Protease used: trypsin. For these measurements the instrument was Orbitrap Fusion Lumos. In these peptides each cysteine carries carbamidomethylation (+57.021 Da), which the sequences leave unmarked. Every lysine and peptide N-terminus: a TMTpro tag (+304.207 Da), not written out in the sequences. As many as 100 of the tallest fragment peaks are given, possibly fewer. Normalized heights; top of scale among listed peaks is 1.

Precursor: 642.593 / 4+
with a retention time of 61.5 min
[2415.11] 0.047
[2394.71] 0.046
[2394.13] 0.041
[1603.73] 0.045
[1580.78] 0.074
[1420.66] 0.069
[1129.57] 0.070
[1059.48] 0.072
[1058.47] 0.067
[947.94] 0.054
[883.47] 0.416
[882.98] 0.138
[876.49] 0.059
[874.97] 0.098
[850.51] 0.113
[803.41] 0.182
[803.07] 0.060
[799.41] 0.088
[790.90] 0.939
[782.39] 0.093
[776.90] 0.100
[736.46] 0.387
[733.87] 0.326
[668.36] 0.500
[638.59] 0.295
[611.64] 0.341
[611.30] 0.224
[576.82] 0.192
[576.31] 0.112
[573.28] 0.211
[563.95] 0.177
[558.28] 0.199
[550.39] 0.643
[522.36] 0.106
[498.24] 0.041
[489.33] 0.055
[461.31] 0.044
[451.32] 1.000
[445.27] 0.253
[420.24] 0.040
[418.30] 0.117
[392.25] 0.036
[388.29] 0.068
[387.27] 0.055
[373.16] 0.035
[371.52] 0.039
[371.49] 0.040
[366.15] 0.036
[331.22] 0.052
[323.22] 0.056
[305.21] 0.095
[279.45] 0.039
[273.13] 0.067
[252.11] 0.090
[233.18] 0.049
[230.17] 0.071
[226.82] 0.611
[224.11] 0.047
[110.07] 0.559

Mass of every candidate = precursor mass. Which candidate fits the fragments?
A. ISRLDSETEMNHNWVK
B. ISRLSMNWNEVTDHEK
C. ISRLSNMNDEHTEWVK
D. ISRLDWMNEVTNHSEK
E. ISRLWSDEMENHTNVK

A fits best.

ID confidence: 99%
Identified fragments:
- imm. H, 110.07
- internal NH-CO, 224.11
- internal NH, 252.11
- intact tag, 305.21
- b3++, 331.22
- internal NHN, 366.15
- b1, 418.30
- b5++, 445.27
- y1, 451.32
- y2, 550.39
- b12+++, 573.28
- b13+++, 611.30
- b13+++ isotope, 611.64
- b9++, 668.36
- b10++, 733.87
- y3, 736.46
- b11-NH3++, 782.39
- b11++, 790.90
- y4, 850.51
- b11, 1580.78